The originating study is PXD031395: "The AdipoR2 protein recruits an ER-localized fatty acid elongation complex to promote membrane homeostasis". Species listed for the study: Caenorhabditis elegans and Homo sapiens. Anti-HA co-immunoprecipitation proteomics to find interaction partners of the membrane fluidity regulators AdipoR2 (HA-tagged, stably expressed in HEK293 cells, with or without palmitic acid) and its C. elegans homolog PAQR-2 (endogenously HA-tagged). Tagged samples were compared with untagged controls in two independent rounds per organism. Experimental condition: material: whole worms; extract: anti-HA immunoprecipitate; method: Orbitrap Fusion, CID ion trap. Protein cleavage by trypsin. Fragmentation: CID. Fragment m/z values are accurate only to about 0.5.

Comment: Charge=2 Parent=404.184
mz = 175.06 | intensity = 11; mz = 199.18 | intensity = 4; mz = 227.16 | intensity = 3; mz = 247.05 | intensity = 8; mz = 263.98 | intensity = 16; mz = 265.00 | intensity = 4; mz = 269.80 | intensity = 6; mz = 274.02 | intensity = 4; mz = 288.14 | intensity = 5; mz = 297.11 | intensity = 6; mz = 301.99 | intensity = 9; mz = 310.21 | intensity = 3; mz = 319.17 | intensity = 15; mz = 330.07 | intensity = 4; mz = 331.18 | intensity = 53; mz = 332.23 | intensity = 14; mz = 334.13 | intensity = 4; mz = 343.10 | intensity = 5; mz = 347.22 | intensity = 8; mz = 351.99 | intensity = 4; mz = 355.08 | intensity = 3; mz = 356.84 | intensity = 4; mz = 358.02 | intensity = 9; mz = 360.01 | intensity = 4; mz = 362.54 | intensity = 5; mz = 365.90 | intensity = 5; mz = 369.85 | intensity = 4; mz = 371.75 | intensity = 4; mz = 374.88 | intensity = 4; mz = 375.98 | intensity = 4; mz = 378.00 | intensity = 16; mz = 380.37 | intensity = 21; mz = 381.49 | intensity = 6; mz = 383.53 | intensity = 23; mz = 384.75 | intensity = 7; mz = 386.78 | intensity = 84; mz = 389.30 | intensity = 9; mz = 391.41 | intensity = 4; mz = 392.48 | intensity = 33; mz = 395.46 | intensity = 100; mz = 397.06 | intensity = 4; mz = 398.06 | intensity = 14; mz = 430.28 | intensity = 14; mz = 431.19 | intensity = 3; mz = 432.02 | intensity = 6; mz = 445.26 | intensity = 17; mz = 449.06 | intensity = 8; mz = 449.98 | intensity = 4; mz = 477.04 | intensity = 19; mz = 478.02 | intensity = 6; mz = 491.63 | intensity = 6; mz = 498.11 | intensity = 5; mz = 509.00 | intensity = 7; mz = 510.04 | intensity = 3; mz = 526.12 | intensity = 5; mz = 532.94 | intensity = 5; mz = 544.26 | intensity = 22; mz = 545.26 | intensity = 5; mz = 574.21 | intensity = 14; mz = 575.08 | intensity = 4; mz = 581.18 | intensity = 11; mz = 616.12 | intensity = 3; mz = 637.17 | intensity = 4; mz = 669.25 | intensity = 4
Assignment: C[Methylthio]NNVGVR - 99%
Modifications: methylthio (MMTS) blocking on C1
Theoretical neutral mass: 806.3527 Da
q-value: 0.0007
Neutral mass: 806.353 Da
Order taken from the database: C1-N2, G5-V6
Assigned peaks: 175.06 y1, 247.05 b2-NH3, 263.98 b2, 331.18 y3, 360.01 b3-H2O, 378.00 b3, 395.46 prec-H2O++, 430.28 y4, 431.19 y4 13C, 449.06 a4, 477.04 b4, 478.02 b4 13C, 544.26 y5, 545.26 y5 13C